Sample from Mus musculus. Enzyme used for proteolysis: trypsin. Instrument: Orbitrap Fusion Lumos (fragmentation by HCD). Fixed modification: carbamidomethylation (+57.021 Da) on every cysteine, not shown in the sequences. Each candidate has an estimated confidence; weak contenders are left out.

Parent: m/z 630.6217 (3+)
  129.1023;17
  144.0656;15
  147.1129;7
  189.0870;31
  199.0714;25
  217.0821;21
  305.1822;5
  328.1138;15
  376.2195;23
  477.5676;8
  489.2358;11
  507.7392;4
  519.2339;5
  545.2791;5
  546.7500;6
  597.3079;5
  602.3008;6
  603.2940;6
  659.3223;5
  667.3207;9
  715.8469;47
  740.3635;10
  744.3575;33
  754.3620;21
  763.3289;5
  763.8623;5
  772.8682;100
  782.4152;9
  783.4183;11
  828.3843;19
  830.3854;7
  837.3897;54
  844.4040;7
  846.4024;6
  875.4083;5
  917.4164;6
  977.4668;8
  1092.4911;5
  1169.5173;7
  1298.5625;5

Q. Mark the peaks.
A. y16^2 = 772.87; y17^2 = 837.39; y14^2 = 715.85; y15^2 = 744.36; a2 = 189.09; b2-H2O = 199.07; y4 = 376.22; b2 = 217.08; y17-H2O^2 = 828.38; y1-H2O = 129.10; b3-H2O = 328.11; y9^2 = 489.24; y13^2 = 667.32; y9 = 977.47; y1 = 147.11; y11^2 = 603.29; y10^2 = 546.75; y16-H2O^2 = 763.86; y10 = 1092.49; y3 = 305.18

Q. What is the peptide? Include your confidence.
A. DTEGGPAGLDSRNEDAGTK
Confidence: 99%

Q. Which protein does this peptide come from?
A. Protein phosphatase 1B (Ppm1b, Q99NF7), residues 453 to 471.